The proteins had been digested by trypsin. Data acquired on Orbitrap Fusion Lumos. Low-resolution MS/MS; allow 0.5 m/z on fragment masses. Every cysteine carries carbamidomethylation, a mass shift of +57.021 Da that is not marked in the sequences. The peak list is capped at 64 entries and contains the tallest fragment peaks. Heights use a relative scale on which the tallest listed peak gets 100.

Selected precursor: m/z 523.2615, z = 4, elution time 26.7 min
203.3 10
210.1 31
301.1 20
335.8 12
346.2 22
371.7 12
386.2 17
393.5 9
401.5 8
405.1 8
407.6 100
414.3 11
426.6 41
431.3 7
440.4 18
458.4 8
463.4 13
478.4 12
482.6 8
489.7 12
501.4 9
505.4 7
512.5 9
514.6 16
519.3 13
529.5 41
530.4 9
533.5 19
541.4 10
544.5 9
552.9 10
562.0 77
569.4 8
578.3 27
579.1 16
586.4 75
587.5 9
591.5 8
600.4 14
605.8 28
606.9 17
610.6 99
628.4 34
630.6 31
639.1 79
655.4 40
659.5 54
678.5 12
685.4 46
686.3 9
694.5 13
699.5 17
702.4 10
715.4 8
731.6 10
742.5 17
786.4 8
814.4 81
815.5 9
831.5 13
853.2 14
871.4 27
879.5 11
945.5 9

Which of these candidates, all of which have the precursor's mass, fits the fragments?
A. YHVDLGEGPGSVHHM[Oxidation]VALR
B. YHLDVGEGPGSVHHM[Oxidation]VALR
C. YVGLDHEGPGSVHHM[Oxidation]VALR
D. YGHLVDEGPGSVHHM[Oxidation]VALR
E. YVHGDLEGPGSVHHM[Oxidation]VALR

Answer: B
Series b and y, matched ions: 21 for A, 23 for B, 20 for C, 18 for D and 18 for E.

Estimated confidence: 0.99
Assignments: 301.1 [b2]; 386.2 [a3]; 407.6 [y11^3 or b7^2]; 414.3 [b3]; 426.6 [y12^3]; 431.3 [y7-H2O^2]; 440.4 [y7^2 or y4-H2O]; 458.4 [y4]; 533.5 [y9^2]; 562.0 [y10^2]; 600.4 [a5]; 610.6 [y11^2]; 628.4 [b5]; 639.1 [y12^2]; 685.4 [b6]; 686.3 [b6 M+1]; 742.5 [y6]; 786.4 [a7]; 814.4 [b7]; 815.5 [b7 M+1]; 871.4 [b8]; 879.5 [y7]